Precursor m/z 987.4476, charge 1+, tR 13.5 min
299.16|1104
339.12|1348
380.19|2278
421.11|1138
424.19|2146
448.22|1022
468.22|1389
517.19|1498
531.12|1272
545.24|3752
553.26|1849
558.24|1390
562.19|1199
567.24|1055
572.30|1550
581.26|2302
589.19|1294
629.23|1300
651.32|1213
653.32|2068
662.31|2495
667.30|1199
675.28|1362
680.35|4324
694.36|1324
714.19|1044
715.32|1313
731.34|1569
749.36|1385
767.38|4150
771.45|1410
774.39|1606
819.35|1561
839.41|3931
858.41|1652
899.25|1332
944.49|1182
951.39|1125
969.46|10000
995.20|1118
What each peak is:
y8 858.41
b3 380.19
b5 581.26
b6 680.35
b7 767.38
b6-H2O 662.31
b7-H2O 749.36
precursor-H2O 969.46
ID: EHINSVSAM [very high, 99%]
Mods: none
Monoisotopic mass: 986.4491 Da
Matched intensity: 37%
Neutral mass: 986.440 Da
Order taken from the database: H2-I3, N4-S5, A8-M9

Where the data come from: Sample organism: Homo sapiens. Sample conditions: material: pleural effusion cells; clinical group: epithelioid malignant pleural mesothelioma; extract: HLA class I peptides (W6/32 immunoprecipitation). Protease treatment was omitted before the peptides were measured. Data were collected on Bruker Daltonics timsTOF series.